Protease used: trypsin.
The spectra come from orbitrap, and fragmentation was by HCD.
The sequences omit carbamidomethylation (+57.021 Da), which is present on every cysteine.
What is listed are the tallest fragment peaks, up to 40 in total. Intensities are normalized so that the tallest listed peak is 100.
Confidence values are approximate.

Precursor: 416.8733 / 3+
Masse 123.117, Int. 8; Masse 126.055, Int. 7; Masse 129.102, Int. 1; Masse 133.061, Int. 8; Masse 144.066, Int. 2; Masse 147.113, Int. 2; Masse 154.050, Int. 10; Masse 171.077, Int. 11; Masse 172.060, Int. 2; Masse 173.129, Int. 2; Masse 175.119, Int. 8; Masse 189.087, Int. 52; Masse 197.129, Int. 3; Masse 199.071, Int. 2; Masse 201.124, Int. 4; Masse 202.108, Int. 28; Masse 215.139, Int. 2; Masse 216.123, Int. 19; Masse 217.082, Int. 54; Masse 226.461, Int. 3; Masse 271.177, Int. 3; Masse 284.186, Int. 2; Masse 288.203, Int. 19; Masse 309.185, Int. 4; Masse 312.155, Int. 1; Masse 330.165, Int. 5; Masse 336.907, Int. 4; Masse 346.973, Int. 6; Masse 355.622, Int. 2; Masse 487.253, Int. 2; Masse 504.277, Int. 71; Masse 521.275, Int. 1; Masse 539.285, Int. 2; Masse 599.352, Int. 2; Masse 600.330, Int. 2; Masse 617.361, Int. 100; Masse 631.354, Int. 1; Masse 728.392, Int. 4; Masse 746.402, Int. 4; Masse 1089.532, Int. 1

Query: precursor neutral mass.
1247.598 Da. Working: subtract the proton mass 1.00728 from the m/z, then multiply by 3.

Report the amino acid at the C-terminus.
That is arginine (R).

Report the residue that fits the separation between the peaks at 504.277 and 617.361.
Gap 113.084: leucine or isoleucine (L/I), residue mass 113.084.

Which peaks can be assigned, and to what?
{"y(1) +R": 175.119, "y(2) +I": 288.203, "y(4) +SE": 504.277, "y(5) +L": 617.361, "y(5)++": 309.185, "b(2) +ES": 217.082, "y(2)-NH3": 271.177, "y(4)-NH3": 487.253, "y(5)-H2O": 599.352, "y(5)-NH3": 600.330, "b(2)-H2O": 199.071, "a(2)": 189.087, "int(LS-CO)": 173.129, "int(TL-H2O)": 197.129, "int(LS)": 201.124, "int(TL)": 215.139, "int(LSE-H2O)": 312.155, "int(LSE)": 330.165}

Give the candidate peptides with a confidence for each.
ESNAETLSEIR, 0.90; or ESNATELSEIR, 0.10
The order of two neighbouring residues is in doubt.

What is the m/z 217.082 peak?
At m/z 217.082 the ion is b(2), which denotes the first 2 residues (ES), charge 1+.